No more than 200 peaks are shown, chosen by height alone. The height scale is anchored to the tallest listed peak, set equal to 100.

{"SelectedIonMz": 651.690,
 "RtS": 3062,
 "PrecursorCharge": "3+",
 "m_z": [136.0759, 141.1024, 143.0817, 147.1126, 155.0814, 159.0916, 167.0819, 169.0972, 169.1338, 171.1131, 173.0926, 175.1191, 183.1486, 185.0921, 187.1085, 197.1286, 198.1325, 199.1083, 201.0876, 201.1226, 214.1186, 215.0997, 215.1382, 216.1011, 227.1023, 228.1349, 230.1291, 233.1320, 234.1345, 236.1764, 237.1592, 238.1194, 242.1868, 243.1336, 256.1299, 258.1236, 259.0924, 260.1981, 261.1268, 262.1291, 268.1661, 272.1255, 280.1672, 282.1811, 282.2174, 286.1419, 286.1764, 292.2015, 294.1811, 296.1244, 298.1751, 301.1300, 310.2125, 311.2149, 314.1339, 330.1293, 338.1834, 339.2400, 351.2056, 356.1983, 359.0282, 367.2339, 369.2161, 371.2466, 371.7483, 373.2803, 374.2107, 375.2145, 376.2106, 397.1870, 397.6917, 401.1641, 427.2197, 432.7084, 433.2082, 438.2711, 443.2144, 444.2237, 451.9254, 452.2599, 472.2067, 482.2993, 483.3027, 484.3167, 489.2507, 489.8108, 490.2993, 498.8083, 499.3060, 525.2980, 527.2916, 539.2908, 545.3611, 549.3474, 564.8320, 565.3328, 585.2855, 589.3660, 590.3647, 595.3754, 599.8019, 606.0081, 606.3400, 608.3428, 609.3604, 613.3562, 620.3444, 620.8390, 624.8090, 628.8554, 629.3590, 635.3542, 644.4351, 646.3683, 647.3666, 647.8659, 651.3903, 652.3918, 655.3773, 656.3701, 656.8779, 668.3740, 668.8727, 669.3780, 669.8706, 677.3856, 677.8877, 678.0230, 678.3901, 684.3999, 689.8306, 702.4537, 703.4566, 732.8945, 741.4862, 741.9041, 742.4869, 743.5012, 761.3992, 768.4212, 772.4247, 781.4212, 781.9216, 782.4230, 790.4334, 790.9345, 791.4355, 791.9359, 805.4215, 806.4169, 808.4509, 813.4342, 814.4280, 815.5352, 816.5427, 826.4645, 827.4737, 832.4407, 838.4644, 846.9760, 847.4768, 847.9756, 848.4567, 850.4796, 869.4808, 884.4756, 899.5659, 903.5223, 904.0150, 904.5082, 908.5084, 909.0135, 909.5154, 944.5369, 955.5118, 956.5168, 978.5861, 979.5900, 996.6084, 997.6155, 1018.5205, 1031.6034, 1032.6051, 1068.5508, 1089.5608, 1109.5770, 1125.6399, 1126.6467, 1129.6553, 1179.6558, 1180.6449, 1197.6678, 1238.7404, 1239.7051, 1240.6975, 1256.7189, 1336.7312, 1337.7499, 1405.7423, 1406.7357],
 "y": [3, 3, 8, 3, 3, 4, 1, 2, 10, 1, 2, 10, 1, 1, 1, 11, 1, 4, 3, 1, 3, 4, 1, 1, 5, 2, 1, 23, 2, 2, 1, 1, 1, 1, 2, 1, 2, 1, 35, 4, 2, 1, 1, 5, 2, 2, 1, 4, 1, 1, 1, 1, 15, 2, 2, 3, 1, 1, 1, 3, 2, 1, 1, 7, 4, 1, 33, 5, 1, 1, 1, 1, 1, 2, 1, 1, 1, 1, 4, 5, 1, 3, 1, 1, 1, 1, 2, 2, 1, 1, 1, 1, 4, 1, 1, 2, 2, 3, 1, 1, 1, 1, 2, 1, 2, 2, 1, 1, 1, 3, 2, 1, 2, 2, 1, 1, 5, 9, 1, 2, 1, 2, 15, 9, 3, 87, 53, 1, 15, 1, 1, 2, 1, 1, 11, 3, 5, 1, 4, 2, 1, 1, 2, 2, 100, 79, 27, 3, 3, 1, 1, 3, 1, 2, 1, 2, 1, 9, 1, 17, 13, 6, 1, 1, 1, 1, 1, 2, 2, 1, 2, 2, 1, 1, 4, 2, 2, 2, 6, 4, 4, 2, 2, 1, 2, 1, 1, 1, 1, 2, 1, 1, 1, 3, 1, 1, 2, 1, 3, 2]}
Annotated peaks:
  175.1191 y1 +R
  805.4215 y7
  1256.7189 y11
  628.8554 y11^2
  677.3856 y12^2 +P
  741.9041 y13^2 +E
  790.4334 y14^2 +P
  527.2916 y14^3
  846.9760 y15^2 +L
  903.5223 y16^2 +L
  261.1268 b2 +M[Oxidation]L
  374.2107 b3 +L
  620.3444 y11-17^2
  1336.7312 y12-17
  668.3740 y12-18^2
  668.8727 y12-17^2
  732.8945 y13-18^2
  781.4212 y14-18^2
  781.9216 y14-17^2
  838.4644 y15-17^2
  197.1286 b2-64
  310.2125 b3-64
  356.1983 b3-18
  233.1320 a2
  155.0814 PG internal
  199.1083 PE-28 internal
  227.1023 PE internal
  294.1811 PPV internal
  549.3474 PPVVR internal
  198.1325 b2-64 13C
  234.1345 a2 13C
  262.1291 b2 13C
  311.2149 b3-64 13C
  375.2145 b3 13C
  629.3590 y11^2 13C
  669.3780 y12-17^2 13C
  677.8877 y12^2 13C
  678.3901 y12^2 13C2
  782.4230 y14-17^2 13C
  790.9345 y14^2 13C
  791.4355 y14^2 13C2
  791.9359 y14^2 13C3
  847.4768 y15^2 13C
  847.9756 y15^2 13C2
Candidate sequences:
#1 M[Oxidation]LLPEPPVVRPGVFTER, probability 0.99
PTMs: oxidation on M1
Monoisotopic mass: 1952.0554 Da
Bond coverage: 8 of 16
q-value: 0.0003
Order not fixed by the main ion series: P7-R10, P11-E16
Probable co-eluting peptide: AAAEELKLEPGTPVTALIK (3+, m/z 651.04): b2 143.0817, y1 147.1126, b3 214.1186, y2 260.1981, y3 373.2803, b5 472.2067, b6 585.2855, y6 644.4351, y7 741.4862, b8 826.4645, b9 955.5118, y10 996.6084, b11 1109.5770, y12 1238.7404

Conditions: This one is from Frankia alni ACN14a. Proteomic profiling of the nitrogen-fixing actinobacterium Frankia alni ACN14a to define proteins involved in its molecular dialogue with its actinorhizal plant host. Sample conditions: strain: ACN14a. Digested with trypsin. Mass spectrometer: Q Exactive.